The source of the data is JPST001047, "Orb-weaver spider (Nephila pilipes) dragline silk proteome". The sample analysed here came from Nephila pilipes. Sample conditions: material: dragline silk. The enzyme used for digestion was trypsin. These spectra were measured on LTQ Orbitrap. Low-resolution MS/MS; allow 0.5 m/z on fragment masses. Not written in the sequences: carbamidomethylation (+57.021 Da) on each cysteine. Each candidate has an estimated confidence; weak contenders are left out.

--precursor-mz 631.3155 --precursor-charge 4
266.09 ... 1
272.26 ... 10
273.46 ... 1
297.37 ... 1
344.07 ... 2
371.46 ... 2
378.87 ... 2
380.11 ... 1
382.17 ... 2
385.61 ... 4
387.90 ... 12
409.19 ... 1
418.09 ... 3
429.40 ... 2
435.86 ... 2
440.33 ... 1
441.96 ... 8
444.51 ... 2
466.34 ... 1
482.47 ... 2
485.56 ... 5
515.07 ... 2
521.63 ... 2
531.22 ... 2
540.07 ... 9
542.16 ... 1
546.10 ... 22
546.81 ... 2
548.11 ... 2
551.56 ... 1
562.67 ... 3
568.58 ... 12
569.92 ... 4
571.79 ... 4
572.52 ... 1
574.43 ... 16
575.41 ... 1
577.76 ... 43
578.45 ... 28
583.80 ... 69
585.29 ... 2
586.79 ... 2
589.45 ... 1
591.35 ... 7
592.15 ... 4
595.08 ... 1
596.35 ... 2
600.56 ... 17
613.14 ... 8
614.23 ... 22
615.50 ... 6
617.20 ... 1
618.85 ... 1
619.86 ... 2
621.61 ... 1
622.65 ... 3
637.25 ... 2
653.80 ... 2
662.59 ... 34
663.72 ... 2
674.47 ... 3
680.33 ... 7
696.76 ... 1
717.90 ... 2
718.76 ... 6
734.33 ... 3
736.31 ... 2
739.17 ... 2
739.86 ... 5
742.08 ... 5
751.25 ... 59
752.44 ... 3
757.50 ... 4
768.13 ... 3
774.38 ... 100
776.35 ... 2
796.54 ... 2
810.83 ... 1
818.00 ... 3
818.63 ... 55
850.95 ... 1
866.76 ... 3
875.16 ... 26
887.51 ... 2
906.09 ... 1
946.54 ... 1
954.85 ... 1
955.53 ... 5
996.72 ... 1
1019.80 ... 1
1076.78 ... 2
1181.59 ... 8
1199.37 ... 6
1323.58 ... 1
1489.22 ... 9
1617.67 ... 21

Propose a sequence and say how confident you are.
1. KSKPAATGGNDQPAPNTICENVPR (firm)

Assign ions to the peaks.
774.38 (y6+) | 583.80 (b18+++) | 751.25 (b22+++) | 818.63 (b17++) | 662.59 (b14++) | 578.45 (b12++) | 875.16 (b18++) | 614.23 (y5+) | 546.10 (b17+++) | 600.56 (y10++) | 387.90 (y6++) | 272.26 (y2+) | 540.07 (b17-H2O+++) | 1181.59 (y10-H2O+) | 768.13 (b16++) | 444.51 (y7++) | 344.07 (b3+) | 596.35 (y5-H2O+)

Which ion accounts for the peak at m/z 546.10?
m/z 546.10: b17+++, the first 17 residues (KSKPAATGGNDQPAPNT), charge 3+.

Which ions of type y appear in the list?
y2, y5, y6, y7 and y10.

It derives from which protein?
Spider silk-constituting element SpiCE-NMa2A1 (SpiCE-NMa2A1, A0A8X6UPN3), residues 24 to 47.

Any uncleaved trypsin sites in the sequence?
1 (after K1).